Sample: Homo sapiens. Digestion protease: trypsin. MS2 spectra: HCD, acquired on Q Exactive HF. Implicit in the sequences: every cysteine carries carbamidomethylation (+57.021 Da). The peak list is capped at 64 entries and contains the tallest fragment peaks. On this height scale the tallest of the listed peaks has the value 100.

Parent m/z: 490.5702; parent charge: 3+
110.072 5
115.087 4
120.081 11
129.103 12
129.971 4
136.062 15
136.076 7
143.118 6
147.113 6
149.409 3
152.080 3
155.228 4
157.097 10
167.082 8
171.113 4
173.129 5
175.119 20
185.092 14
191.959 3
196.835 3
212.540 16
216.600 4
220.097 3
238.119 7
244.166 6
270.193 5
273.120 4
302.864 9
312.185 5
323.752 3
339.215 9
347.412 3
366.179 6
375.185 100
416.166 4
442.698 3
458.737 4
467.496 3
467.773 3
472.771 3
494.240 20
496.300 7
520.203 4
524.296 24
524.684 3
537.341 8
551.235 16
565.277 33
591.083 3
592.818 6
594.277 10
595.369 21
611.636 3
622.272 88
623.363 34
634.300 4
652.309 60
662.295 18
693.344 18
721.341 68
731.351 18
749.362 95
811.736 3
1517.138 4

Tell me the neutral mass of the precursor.
It is 1468.689 Da, since (m/z − 1.00728) × 3 gives that value.

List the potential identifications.
* RLS(+79.97)GGAVPSASMTR (confidence 0.99)

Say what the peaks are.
[(175.119, "y1"), (494.240, "y4"), (565.277, "y5"), (652.309, "y6"), (749.362, "y7"), (375.185, "y7(2+)"), (270.193, "b2"), (551.235, "b5"), (622.272, "b6"), (721.341, "b7"), (634.300, "y6-H2O"), (731.351, "y7-H2O"), (366.179, "y7-H2O(2+)"), (339.215, "b3-H3PO4"), (524.296, "b6-H3PO4"), (623.363, "b7-H3PO4"), (312.185, "b7-H3PO4(2+)"), (594.277, "a6"), (693.344, "a7"), (143.118, "internal AV-CO"), (157.097, "internal PS-CO"), (167.082, "internal PS-H2O"), (171.113, "internal AV"), (185.092, "internal PS")]

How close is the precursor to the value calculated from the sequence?
Error +2.0 ppm vs. calculated m/z 490.5692.

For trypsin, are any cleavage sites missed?
The enzyme failed to cut after R1, giving a count of 1.

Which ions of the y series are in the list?
y1, y4, y5, y6 and y7.

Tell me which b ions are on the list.
b2, b5, b6 and b7.